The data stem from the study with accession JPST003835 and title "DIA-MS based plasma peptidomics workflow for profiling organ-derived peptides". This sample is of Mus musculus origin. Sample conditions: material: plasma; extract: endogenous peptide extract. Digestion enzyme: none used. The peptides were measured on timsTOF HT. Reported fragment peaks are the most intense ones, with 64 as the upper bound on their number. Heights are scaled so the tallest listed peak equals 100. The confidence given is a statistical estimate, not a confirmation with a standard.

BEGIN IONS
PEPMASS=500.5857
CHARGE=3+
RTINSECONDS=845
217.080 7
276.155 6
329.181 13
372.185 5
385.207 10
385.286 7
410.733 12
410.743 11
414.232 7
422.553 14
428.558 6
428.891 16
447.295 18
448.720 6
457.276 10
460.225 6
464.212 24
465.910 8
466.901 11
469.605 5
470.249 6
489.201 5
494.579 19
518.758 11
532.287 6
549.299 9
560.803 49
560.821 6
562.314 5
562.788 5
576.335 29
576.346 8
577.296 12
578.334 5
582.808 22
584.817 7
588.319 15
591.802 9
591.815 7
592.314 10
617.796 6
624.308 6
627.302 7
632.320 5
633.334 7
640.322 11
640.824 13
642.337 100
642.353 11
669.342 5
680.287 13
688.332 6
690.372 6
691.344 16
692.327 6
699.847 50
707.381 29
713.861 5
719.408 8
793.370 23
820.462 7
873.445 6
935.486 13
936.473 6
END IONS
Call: TDYGKDLMEKAKT 0.99
Mass error: +1.0 ppm; Intensity explained: 60%; Bonds covered: 9 of 12; Residues the ladder does not order: K10-T13
Peak identities: 642.337 is y11²⁺, 699.847 is y12²⁺, 560.803 is y10²⁺, 576.335 is y5, 707.381 is y6, 464.212 is int. DYGK, 793.370 is b7, 494.579 is prec-H2O³⁺, 447.295 is y4, 691.344 is y12-NH3²⁺, 935.486 is y8, 680.287 is b6, 329.181 is int. EKA, 410.733 is y7²⁺, 466.901 is y12³⁺, 457.276 is int. EKAK, 414.232 is int. GKDL, 633.334 is y11-H2O²⁺, 217.080 is b2, 820.462 is y7, 617.796 is b11-H2O²⁺, 428.558 is y11³⁺, 460.225 is int. MEKA, 532.287 is y9²⁺, 489.201 is int. DLME